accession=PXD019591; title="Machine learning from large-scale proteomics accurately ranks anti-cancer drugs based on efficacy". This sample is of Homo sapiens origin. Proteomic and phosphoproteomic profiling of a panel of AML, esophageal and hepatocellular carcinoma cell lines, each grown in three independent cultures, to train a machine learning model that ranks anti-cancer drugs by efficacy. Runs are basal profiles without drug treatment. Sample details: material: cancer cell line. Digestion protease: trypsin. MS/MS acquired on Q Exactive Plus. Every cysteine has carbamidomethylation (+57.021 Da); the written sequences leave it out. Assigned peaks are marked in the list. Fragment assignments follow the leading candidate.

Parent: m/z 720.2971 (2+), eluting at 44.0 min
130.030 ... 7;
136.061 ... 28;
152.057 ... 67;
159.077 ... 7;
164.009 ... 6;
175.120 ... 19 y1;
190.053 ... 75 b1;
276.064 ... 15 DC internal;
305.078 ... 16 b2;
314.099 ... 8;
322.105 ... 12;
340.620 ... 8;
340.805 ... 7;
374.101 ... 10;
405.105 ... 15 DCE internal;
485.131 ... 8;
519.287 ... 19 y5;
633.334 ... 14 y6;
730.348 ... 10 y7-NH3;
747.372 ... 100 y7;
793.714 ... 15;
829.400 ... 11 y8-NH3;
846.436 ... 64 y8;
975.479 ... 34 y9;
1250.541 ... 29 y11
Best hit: (+42.01)-M(+15.99)DCEVNNGSSLR (high, 99%)
Mods: acetylation on the N-terminus and oxidation on M1
Molecular formula: C54H90N18O24S2
Calculated mass: 1438.5817 Da
Share of listed intensity explained: 70%
Cleavages seen: 8 of 11
Source protein: BH3-interacting domain death agonist (BID, P55957)
Species: Homo sapiens
Residues whose order the peaks leave open: G8-L11